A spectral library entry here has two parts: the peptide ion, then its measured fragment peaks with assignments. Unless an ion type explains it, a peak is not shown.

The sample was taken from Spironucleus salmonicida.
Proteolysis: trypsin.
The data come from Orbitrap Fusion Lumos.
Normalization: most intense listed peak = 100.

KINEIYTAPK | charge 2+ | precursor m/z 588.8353
1048.569/44 <y9+>
935.481/100 <y8+>
933.505/34 <b8+>
579.314/29 <y5+>
357.177/12 <internal INE>
244.165/69 <y2+>
226.155/8 <y2-H2O+>
147.113/10 <y1+>
129.102/51 <y1-H2O+>
Match probability: 99%

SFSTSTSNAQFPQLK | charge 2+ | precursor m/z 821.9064
1220.620/17 <y11+>
1133.596/18 <y10+>
1032.542/30 <y9+>
831.472/13 <y7+>
760.435/11 <y6+>
632.374/34 <y5+>
485.308/100 <y4+>
235.107/10 <b2+>
207.112/38 <a2+>
Match probability: 99%